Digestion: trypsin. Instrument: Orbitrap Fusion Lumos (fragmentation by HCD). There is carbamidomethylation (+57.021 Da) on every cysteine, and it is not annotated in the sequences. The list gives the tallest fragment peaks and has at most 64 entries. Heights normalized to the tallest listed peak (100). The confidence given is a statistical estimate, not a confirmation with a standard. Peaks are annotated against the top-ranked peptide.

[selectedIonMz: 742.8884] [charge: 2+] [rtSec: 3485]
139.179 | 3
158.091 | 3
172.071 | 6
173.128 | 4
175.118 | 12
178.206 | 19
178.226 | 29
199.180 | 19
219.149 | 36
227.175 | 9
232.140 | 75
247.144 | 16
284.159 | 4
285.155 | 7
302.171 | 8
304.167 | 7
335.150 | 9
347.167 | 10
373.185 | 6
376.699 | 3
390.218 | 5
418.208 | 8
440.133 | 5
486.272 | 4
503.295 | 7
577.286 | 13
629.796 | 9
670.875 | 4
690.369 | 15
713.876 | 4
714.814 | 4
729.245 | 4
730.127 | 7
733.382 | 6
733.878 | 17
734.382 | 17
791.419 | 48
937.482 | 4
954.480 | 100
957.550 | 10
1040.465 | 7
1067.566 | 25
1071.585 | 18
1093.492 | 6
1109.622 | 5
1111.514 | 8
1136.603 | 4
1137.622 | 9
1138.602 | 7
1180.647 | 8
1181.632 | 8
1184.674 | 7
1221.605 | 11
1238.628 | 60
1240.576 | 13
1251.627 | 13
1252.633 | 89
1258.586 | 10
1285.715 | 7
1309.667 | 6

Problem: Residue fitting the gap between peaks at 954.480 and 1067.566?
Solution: The separation is 113.086, consistent with leucine or isoleucine (L/I) at residue mass 113.084.

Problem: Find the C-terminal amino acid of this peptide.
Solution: R, that is, arginine.

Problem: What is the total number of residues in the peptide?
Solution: 11 amino acid residues.

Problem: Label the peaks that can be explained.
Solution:
  175.118 y1 +R
  335.150 y2 +C
  577.286 y3 +K[GG]
  690.369 y4 +L
  791.419 y5 +T
  954.480 y6 +Y
  1067.566 y7 +I
  1238.628 y9 +GN
  247.144 b2 +FV
  304.167 b3 +G
  418.208 b4 +N
  158.091 y1-NH3
  1221.605 y9-NH3
  219.149 a2
  733.878 precursor-H2O(2+)
  172.071 int. GN
  285.155 int. GNI
  734.382 precursor-H2O(2+) iso1

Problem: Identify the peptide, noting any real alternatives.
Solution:
- FVGNIYTLK[GG]CR [firm, 99%]

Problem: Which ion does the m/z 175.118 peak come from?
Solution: m/z 175.118 corresponds to y1, i.e. the last residue (R), charge 1+.

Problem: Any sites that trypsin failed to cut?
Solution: There are none.